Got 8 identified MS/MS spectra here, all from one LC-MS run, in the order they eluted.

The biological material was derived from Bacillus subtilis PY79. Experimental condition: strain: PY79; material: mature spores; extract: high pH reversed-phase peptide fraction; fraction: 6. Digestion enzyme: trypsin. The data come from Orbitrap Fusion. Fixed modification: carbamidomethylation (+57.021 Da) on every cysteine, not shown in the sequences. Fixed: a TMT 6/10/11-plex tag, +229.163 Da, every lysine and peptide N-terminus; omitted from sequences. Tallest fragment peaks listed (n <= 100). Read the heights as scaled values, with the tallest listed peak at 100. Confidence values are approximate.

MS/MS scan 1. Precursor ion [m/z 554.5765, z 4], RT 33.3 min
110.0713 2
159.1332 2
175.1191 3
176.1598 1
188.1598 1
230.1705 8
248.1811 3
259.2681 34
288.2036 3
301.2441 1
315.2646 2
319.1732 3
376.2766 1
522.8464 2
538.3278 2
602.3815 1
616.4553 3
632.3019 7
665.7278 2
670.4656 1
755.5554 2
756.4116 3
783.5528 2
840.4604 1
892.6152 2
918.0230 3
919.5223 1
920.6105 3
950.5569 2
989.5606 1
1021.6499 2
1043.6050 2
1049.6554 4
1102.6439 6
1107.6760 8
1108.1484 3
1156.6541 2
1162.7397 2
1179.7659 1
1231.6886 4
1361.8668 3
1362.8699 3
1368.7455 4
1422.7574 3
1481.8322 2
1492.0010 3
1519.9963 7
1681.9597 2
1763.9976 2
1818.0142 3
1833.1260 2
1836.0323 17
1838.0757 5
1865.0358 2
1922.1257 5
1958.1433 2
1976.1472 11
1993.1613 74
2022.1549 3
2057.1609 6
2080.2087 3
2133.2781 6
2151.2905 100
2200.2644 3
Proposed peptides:
1) M(ox)KLHELKPSEGSR	0.90
Ions assigned:
175.1191	y1 +R
319.1732	y3 +GS
632.3019	y6 +PSE
989.5606	y7 +K
1102.6439	y8 +L
1231.6886	y9 +E
1368.7455	y10 +H
1481.8322	y11 +L
670.4656	b2-CH4SO
783.5528	b3-CH4SO
920.6105	b4-CH4SO
1049.6554	b5-CH4SO
1162.7397	b6-CH4SO
1519.9963	b7-CH4SO
1833.1260	b10-CH4SO
1108.1484	p^2
110.0713	H immonium
230.1705	cleaved tag

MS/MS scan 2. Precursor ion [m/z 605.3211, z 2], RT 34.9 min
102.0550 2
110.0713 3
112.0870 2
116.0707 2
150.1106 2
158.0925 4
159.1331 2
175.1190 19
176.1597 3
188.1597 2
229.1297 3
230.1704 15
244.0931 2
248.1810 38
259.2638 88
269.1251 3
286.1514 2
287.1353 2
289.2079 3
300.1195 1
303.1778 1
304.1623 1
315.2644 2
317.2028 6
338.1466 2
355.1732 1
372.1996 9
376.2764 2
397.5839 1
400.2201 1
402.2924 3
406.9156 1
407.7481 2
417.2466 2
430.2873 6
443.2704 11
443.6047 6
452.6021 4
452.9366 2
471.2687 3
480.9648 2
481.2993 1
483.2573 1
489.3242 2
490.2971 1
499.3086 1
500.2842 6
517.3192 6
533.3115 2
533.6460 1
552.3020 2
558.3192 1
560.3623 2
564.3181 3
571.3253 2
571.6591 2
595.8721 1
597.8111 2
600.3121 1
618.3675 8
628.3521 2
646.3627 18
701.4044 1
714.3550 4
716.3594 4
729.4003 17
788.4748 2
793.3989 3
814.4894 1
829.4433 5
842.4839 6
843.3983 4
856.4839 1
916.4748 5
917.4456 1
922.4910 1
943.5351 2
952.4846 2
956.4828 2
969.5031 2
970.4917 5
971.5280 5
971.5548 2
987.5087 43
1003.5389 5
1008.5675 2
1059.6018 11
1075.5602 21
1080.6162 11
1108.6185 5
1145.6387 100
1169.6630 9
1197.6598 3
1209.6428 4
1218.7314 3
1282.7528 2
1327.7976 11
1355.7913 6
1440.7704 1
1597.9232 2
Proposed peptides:
1) SISEM(ox)LER	0.90
Ions assigned:
175.1190	y1 +R
304.1623	y2 +E
417.2466	y3 +L
317.2028	b1 +S
430.2873	b2 +I
517.3192	b3 +S
646.3627	b4 +E
793.3989	b5 +M(ox)
158.0925	y1-NH3
286.1514	y2-H2O
287.1353	y2-NH3
400.2201	y3-NH3
500.2842	y4-CH4SO
716.3594	y6-CH4SO
829.4433	y7-CH4SO
499.3086	b3-H2O
628.3521	b4-H2O
729.4003	b5-CH4SO
842.4839	b6-CH4SO
971.5280	b7-CH4SO
289.2079	a1
402.2924	a2
489.3242	a3
618.3675	a4
1209.6428	p
102.0550	E immonium
112.0870	R-NH3 immonium
230.1704	cleaved tag

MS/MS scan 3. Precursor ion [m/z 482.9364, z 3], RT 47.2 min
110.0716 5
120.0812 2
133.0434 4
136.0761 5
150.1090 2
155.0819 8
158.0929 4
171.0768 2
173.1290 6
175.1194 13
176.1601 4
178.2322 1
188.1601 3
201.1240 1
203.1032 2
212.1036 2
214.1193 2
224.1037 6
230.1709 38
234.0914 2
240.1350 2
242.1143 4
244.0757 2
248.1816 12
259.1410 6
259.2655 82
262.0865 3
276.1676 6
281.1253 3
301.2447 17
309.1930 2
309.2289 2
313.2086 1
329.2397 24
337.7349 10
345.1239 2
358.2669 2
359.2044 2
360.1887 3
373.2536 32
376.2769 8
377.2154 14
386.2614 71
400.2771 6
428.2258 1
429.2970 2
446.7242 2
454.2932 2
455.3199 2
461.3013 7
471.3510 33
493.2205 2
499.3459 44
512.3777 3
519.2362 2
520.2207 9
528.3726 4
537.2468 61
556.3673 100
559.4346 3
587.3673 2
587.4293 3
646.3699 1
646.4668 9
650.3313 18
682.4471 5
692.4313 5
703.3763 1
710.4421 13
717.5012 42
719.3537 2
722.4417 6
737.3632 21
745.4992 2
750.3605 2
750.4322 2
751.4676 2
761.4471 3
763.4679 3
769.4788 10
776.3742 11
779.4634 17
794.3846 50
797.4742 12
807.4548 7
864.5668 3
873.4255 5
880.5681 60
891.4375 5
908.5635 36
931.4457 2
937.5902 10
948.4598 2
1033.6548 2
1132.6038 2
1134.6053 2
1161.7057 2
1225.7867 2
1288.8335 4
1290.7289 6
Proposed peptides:
1) VGIGPGSICTTR	0.99
Ions assigned:
175.1194	y1 +R
276.1676	y2 +T
377.2154	y3 +T
537.2468	y4 +C
650.3313	y5 +I
737.3632	y6 +S
794.3846	y7 +G
891.4375	y8 +P
948.4598	y9 +G
329.2397	b1 +V
386.2614	b2 +G
499.3459	b3 +I
556.3673	b4 +G
710.4421	b6 +PG
797.4742	b7 +S
158.0929	y1-NH3
259.1410	y2-NH3
359.2044	y3-H2O
360.1887	y3-NH3
519.2362	y4-H2O
520.2207	y4-NH3
719.3537	y6-H2O
776.3742	y7-H2O
873.4255	y8-H2O
692.4313	b6-H2O
779.4634	b7-H2O
301.2447	a1
358.2669	a2
471.3510	a3
528.3726	a4
682.4471	a6
769.4788	a7
155.0819	int GP
173.1290	int SI-CO
201.1240	int SI
203.1032	int TT
212.1036	int GPG
224.1037	int PGS-H2O
234.0914	int CT-CO
242.1143	int PGS
244.0757	int CT-H2O
262.0865	int CT
133.0434	C(cam) immonium
230.1709	cleaved tag

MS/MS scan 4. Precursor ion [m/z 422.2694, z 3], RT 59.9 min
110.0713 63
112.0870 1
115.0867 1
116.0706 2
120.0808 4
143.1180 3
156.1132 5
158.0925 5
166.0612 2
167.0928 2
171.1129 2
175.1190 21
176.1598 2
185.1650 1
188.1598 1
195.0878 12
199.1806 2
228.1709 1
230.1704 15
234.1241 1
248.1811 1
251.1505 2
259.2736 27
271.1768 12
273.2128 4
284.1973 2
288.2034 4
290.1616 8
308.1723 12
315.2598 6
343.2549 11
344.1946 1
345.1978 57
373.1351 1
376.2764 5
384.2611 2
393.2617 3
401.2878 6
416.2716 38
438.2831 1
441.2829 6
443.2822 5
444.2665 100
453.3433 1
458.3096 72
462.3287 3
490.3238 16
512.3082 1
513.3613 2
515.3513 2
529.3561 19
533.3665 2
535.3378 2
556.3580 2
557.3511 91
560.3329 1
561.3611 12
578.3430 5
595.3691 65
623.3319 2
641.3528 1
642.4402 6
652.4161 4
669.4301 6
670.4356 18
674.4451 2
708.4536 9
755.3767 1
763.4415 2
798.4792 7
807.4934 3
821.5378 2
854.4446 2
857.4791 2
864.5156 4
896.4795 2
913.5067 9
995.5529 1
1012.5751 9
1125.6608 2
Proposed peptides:
1) DVLIHGLIR	0.99
Ions assigned:
175.1190	y1 +R
288.2034	y2 +I
401.2878	y3 +L
458.3096	y4 +G
595.3691	y5 +H
708.4536	y6 +I
821.5378	y7 +L
345.1978	b1 +D
444.2665	b2 +V
557.3511	b3 +L
670.4356	b4 +I
807.4934	b5 +H
864.5156	b6 +G
158.0925	y1-NH3
271.1768	y2-NH3
384.2611	y3-NH3
441.2829	y4-NH3
578.3430	y5-NH3
529.3561	a3
642.4402	a4
416.2716	p-H2O^3
143.1180	int GL-CO
167.0928	int HG-CO
171.1129	int GL
195.0878	int HG
251.1505	int IH
284.1973	int GLI
308.1723	int IHG
110.0713	H immonium
112.0870	R-NH3 immonium
230.1704	cleaved tag

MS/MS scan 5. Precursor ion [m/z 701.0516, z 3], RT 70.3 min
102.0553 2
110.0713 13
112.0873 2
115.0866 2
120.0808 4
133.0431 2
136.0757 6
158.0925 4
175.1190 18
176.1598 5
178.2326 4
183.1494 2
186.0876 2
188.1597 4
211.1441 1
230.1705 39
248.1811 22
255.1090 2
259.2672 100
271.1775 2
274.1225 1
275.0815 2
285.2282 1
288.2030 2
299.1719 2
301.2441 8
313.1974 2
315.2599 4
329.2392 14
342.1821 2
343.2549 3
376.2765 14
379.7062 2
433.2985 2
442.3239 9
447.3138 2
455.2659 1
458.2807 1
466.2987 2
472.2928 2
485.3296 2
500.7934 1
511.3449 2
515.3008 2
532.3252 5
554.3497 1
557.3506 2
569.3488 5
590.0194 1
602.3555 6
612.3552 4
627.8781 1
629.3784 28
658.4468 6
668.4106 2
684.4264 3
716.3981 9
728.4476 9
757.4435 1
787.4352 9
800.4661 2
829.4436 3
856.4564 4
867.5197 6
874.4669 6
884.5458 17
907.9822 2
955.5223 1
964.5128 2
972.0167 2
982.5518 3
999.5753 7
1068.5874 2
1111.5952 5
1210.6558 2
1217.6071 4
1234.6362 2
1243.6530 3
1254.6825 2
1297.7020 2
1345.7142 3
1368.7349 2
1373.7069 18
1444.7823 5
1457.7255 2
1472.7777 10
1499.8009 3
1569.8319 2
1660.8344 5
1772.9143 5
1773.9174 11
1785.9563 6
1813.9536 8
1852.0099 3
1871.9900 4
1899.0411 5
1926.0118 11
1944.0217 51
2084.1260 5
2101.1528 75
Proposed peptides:
1) VICNASVEDRVPPFLR	0.99
Ions assigned:
175.1190	y1 +R
288.2030	y2 +L
532.3252	y4 +PF
629.3784	y5 +P
728.4476	y6 +V
884.5458	y7 +R
999.5753	y8 +D
1499.8009	y13
1772.9143	y15 +IC
329.2392	b1 +V
442.3239	b2 +I
602.3555	b3 +C
716.3981	b4 +N
787.4352	b5 +A
874.4669	b6 +S
1217.6071	b9 +VED
1373.7069	b10 +R
1472.7777	b11 +V
1569.8319	b12 +P
1813.9536	b14 +PF
158.0925	y1-NH3
271.1775	y2-NH3
515.3008	y4-NH3
612.3552	y5-NH3
867.5197	y7-NH3
982.5518	y8-NH3
1111.5952	y9-NH3
1210.6558	y10-NH3
1297.7020	y11-NH3
1368.7349	y12-NH3
856.4564	b6-H2O
955.5223	b7-H2O
301.2441	a1
1345.7142	a10
1444.7823	a11
1785.9563	a14
2101.1528	p
342.1821	int PPF
455.2659	int PPFL
102.0553	E immonium
112.0873	R-NH3 immonium
120.0808	F immonium
133.0431	C(cam) immonium
230.1705	cleaved tag

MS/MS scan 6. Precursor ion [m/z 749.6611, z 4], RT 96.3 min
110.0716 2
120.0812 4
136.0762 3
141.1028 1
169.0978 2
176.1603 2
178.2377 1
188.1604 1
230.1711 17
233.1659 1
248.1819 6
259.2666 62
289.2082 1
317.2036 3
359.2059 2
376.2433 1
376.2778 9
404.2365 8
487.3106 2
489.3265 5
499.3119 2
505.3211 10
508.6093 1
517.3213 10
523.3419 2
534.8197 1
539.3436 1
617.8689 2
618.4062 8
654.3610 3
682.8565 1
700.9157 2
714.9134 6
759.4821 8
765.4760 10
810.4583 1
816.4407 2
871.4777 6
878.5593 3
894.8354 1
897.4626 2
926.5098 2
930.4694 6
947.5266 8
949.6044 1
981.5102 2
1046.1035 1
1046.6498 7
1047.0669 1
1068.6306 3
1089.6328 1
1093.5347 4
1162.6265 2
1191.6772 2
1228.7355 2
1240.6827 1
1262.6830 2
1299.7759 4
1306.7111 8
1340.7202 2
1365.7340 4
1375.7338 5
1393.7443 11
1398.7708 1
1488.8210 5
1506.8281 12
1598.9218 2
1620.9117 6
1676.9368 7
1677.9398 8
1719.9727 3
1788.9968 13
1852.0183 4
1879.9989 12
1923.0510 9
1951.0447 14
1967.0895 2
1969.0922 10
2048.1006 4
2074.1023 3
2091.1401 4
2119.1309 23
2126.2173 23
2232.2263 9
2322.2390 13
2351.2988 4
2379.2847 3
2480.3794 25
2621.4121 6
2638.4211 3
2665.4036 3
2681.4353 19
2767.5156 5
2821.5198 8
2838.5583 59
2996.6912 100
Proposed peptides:
1) KGDPYATDSLLGLLYGDQSAISPR	0.90
Ions assigned:
359.2059	y3 +SPR
930.4694	y9
1093.5347	y10 +Y
759.4821	b3 +KGD
1191.6772	b7
1306.7111	b8 +D
1393.7443	b9 +S
1506.8281	b10 +L
810.4583	b11^2 +L
1676.9368	b12 +G
1262.6830	b20^2
2821.5198	b23 +ISP
1375.7338	b9-H2O
1488.8210	b10-H2O
136.0762	Y immonium
230.1711	cleaved tag
1677.9398	b12 iso1

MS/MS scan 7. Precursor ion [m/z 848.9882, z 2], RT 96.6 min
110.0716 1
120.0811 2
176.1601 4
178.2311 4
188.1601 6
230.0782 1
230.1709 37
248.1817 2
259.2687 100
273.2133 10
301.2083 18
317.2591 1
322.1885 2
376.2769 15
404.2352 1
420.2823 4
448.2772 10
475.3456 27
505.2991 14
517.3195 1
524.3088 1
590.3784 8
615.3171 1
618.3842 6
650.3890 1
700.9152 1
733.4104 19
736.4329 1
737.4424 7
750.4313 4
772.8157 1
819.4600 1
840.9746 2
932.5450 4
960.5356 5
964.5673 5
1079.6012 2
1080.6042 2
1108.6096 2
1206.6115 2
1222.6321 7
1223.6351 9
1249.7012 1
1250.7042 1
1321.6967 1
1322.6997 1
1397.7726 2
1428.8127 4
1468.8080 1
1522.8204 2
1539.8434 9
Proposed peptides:
1) AFGIDNLFDVK	0.99
Ions assigned:
376.2769	y1 +K
475.3456	y2 +V
590.3784	y3 +D
737.4424	y4 +F
964.5673	y6 +NL
1079.6012	y7 +D
1249.7012	y9 +GI
301.2083	b1 +A
448.2772	b2 +F
505.2991	b3 +G
618.3842	b4 +I
733.4104	b5 +D
960.5356	b7 +NL
1222.6321	b9 +FD
1321.6967	b10 +V
273.2133	a1
420.2823	a2
932.5450	a7
230.0782	int DN
120.0811	F immonium
230.1709	cleaved tag
1080.6042	y7 iso1
1223.6351	b9 iso1
1250.7042	y9 iso1
1322.6997	b10 iso1

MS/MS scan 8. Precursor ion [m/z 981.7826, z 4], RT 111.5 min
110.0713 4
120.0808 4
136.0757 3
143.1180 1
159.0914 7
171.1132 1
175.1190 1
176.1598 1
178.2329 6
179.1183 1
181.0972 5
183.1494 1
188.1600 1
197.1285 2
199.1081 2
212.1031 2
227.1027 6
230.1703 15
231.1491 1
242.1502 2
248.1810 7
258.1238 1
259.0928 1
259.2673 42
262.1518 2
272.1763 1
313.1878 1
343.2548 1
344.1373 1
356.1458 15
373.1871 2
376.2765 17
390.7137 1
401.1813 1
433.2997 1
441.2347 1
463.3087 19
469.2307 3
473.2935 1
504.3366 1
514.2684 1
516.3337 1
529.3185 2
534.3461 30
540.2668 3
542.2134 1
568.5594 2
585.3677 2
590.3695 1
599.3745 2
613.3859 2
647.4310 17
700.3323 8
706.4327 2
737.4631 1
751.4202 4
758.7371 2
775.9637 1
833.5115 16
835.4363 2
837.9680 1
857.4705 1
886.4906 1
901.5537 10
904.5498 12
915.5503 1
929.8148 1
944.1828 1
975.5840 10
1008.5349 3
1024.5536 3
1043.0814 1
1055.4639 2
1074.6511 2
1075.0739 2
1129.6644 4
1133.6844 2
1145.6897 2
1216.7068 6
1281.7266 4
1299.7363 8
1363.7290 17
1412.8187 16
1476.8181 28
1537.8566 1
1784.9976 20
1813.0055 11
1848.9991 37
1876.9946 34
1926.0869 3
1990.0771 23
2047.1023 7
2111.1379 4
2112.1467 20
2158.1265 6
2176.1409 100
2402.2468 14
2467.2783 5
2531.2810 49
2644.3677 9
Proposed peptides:
1) QKADVESM(ox)IPM(ox)GYIGEPEEIAAVAAWLASK	0.90
Ions assigned:
376.2765	y1 +K
463.3087	y2 +S
534.3461	y3 +A
647.4310	y4 +L
833.5115	y5 +W
904.5498	y6 +A
975.5840	y7 +A
1074.6511	y8 +V
1145.6897	y9 +A
901.5537	b4
1129.6644	b6 +VE
1216.7068	b7 +S
1363.7290	b8 +M(ox)
1476.8181	b9 +I
516.3337	y3-H2O
529.3185	y8-NH3^2
1299.7363	b8-CH4SO
1412.8187	b9-CH4SO
1876.9946	b13-CH4SO
1990.0771	b14-CH4SO
2047.1023	b15-CH4SO
2176.1409	b16-CH4SO
2402.2468	b18-CH4SO
2531.2810	b19-CH4SO
2644.3677	b20-CH4SO
242.1502	int AAV
313.1878	int AAVA
356.1458	int EPE
469.2307	int PEEI
540.2668	int PEEIA
136.0757	Y immonium
159.0914	W immonium
230.1703	cleaved tag